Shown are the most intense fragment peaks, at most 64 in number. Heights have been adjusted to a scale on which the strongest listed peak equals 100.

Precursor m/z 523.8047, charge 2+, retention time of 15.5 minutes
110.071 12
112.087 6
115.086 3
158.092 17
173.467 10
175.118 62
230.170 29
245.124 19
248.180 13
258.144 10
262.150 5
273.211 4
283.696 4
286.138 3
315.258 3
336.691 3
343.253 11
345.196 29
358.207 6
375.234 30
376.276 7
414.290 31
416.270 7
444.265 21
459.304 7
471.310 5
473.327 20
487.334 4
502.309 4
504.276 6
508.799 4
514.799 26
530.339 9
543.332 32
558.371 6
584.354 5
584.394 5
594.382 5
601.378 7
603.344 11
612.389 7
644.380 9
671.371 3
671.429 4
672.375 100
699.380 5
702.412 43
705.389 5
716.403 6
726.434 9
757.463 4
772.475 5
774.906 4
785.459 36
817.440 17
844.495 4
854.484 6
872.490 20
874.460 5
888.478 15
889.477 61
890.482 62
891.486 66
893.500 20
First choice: [+229.1629]-DVVELSR (confidence 99%)
Mods: a TMT 6/10/11-plex tag on the N-terminus
Elemental formula: C42[13C]4H80N11[15N]O15
Calculated mass: 1045.5971 Da
Error: -2.1 ppm
Explained intensity: 52%
Backbone bonds with an ion: 6 of 6
Protein match: Spermatogenesis-associated protein 20-like TRX domain-containing protein (CTHT_0010970, G0S0R5)
Residues: 481-487
Species: Chaetomium thermophilum
Observed mass: 1045.595 Da
Peak identities: imm R-NH3 = 112.087, y1-NH3 = 158.092, y1 = 175.118, intact tag = 230.170, y2-NH3 = 245.124, y2 = 262.150, b1 = 345.196, y3-NH3 = 358.207, y3 = 375.234, a2 = 416.270, b2 = 444.265, y4 = 504.276, prec-H2O++ = 514.799, b3 = 543.332, y5 = 603.344, a4 = 644.380, b4 = 672.375, y6 = 702.412, a5 = 757.463, b5 = 785.459, a6 = 844.495, b6-H2O = 854.484, b6 = 872.490

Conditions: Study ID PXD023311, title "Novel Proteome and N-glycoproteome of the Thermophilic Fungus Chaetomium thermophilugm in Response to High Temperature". Material from Thermochaetoides thermophila was analysed. Recorded for this sample: strain: CGMCC 3.17990; material: mycelium; medium: CCM medium; time: 3 days growth; temperature: 30, 50 and 55 °C mixed in one TMT set; fraction: 9. Proteolytic enzyme: trypsin. Recorded with HCD fragmentation (instrument: Q Exactive Plus).